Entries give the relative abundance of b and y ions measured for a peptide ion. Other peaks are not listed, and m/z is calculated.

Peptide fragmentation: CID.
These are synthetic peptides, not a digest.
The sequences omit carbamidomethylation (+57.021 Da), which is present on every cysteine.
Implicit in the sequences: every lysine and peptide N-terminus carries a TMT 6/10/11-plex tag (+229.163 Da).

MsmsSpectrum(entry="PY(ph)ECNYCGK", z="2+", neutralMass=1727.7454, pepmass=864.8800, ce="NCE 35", msms=[(327.223,2,"b1"),(376.276,66,"y1"),(378.699,4,"y4(2+)"),(433.297,71,"y2"),(515.736,5,"y6(2+)"),(570.253,22,"b2"),(580.257,1,"y7(2+)"),(593.328,100,"y3"),(699.295,90,"b3"),(701.772,14,"y8(2+)"),(756.391,72,"y4"),(859.326,2,"b4"),(870.434,21,"y5"),(973.369,48,"b5"),(1030.465,85,"y6"),(1136.432,67,"b6"),(1159.507,26,"y7"),(1296.463,33,"b7"),(1353.484,31,"b8"),(1402.537,26,"y8")])

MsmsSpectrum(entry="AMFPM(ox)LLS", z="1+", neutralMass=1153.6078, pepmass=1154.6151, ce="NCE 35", msms=[(432.248,39,"b2"),(576.306,10,"y5"),(579.316,100,"b3"),(676.369,4,"b4"),(723.375,6,"y6"),(823.404,9,"b5"),(854.415,4,"y7"),(936.488,20,"b6"),(1049.573,23,"b7")])

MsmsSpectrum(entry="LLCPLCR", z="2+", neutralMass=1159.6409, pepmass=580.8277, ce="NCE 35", msms=[(175.119,9,"y1"),(273.147,1,"y4(2+)"),(335.150,5,"y2"),(343.254,46,"b1"),(353.162,1,"y5(2+)"),(448.234,4,"y3"),(456.338,44,"b2"),(545.286,87,"y4"),(616.369,100,"b3"),(705.317,45,"y5"),(713.422,5,"b4"),(818.401,54,"y6"),(826.506,53,"b5"),(986.536,21,"b6")])

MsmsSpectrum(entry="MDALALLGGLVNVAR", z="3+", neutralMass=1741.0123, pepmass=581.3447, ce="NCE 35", msms=[(175.119,5,"y1"),(230.137,2,"y4(2+)"),(246.156,15,"y2"),(345.224,11,"y3"),(393.235,3,"y8(2+)"),(449.777,15,"y9(2+)"),(459.267,46,"y4"),(476.238,2,"b2"),(506.319,5,"y10(2+)"),(547.275,7,"b3"),(558.336,63,"y5"),(633.898,1,"y13(2+)"),(660.359,3,"b4"),(671.420,11,"y6"),(691.412,2,"y14(2+)"),(728.441,41,"y7"),(731.396,18,"b5"),(785.463,100,"y8"),(844.480,38,"b6"),(898.547,5,"y9"),(957.564,2,"b7"),(1014.586,1,"b8"),(1071.607,4,"b9")])

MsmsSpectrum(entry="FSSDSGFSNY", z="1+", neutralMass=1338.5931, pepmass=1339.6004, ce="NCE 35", msms=[(377.239,2,"b1"),(464.271,7,"b2"),(551.303,6,"b3"),(666.330,100,"b4"),(753.362,17,"b5"),(810.383,27,"b6"),(957.452,53,"b7"),(963.369,2,"y9"),(1044.484,28,"b8"),(1158.526,66,"b9")])

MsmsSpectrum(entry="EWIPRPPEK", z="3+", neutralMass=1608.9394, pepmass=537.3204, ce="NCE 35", msms=[(188.642,1,"y1(2+)"),(301.689,9,"y3(2+)"),(350.216,32,"y4(2+)"),(359.213,17,"b1"),(376.276,19,"y1"),(456.269,100,"b5(2+)"),(476.793,18,"y6(2+)"),(504.795,3,"b6(2+)"),(505.318,10,"y2"),(545.292,17,"b2"),(553.321,4,"b7(2+)"),(602.371,18,"y3"),(617.843,15,"b8(2+)"),(626.374,69,"y8(2+)"),(658.376,43,"b3"),(699.424,94,"y4"),(755.429,2,"b4"),(911.530,3,"b5"),(952.578,4,"y6")])

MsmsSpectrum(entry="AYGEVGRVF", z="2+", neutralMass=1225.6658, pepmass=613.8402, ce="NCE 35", msms=[(265.155,2,"y2"),(301.207,11,"b1"),(421.256,2,"y3"),(464.271,11,"b2"),(478.277,4,"y4"),(481.766,100,"b7(2+)"),(521.292,5,"b3"),(531.301,42,"b8(2+)"),(577.346,38,"y5"),(650.335,43,"b4"),(706.388,3,"y6"),(749.403,15,"b5"),(763.410,9,"y7"),(806.425,8,"b6"),(926.473,15,"y8")])

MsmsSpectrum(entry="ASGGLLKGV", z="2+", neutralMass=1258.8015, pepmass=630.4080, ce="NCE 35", msms=[(301.207,21,"b1"),(388.239,13,"b2"),(408.281,1,"y6(2+)"),(436.792,5,"y7(2+)"),(445.261,8,"b3"),(480.308,1,"y8(2+)"),(502.282,13,"b4"),(532.366,31,"y3"),(543.358,100,"b7(2+)"),(571.869,46,"b8(2+)"),(615.366,83,"b5"),(645.450,18,"y4"),(728.450,24,"b6"),(758.534,6,"y5"),(815.555,12,"y6"),(872.577,21,"y7"),(959.609,45,"y8"),(1085.708,7,"b7")])

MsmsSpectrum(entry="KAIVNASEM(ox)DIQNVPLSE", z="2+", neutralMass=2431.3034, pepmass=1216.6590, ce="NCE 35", msms=[(445.229,6,"y4"),(544.298,1,"y5"),(587.428,2,"b1"),(658.341,3,"y6"),(767.421,10,"b10(2+)"),(771.549,4,"b3"),(786.399,1,"y7"),(823.963,6,"b11(2+)"),(870.618,5,"b4"),(899.483,1,"y8"),(945.014,40,"b13(2+)"),(984.661,3,"b5"),(994.548,100,"b14(2+)"),(1043.074,2,"b15(2+)"),(1055.698,4,"b6"),(1099.616,7,"b16(2+)"),(1143.132,21,"b17(2+)"),(1271.772,3,"b8"),(1418.808,2,"b9"),(1533.835,4,"b10"),(1646.919,6,"b11"),(1774.853,2,"y16"),(1889.020,1,"b13"),(1988.089,7,"b14")])

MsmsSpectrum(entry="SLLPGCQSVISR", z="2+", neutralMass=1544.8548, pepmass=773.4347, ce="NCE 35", msms=[(317.202,10,"b1"),(345.201,2,"y6(2+)"),(375.235,2,"y3"),(430.286,26,"b2"),(474.303,2,"y4"),(502.253,3,"y9(2+)"),(543.370,51,"b3"),(561.336,4,"y5"),(615.337,2,"y11(2+)"),(640.423,2,"b4"),(689.394,4,"y6"),(697.445,3,"b5"),(849.425,1,"y7"),(857.475,2,"b6"),(906.446,6,"y8"),(985.534,6,"b7"),(1003.499,100,"y9"),(1072.566,5,"b8"),(1116.583,16,"y10"),(1171.634,6,"b9"),(1229.667,9,"y11"),(1284.718,3,"b10"),(1371.750,7,"b11")])

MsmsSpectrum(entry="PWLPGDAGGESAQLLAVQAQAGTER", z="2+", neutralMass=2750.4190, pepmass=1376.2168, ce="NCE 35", msms=[(462.231,2,"y4"),(513.302,40,"b2"),(533.268,4,"y5"),(626.386,70,"b3"),(628.852,1,"y12(2+)"),(661.326,4,"y6"),(723.439,2,"b4"),(732.363,9,"y7"),(780.461,4,"b5"),(860.422,17,"y8"),(895.488,89,"b6"),(959.490,20,"y9"),(966.525,9,"b7"),(986.490,2,"y20(2+)"),(1015.001,1,"y21(2+)"),(1023.546,5,"b8"),(1030.528,32,"y10"),(1063.527,6,"y22(2+)"),(1080.568,4,"b9"),(1120.069,1,"y23(2+)"),(1143.612,20,"y11"),(1209.610,16,"b10"),(1213.109,1,"y24(2+)"),(1256.696,13,"y12"),(1296.642,6,"b11"),(1384.754,6,"y13"),(1455.791,7,"y14"),(1495.738,12,"b13"),(1542.823,24,"y15"),(1608.822,12,"b14"),(1671.866,4,"y16"),(1721.906,13,"b15"),(1728.887,7,"y17"),(1785.909,16,"y18"),(1792.943,12,"b16"),(1856.946,100,"y19"),(1892.011,12,"b17"),(1971.973,5,"y20")])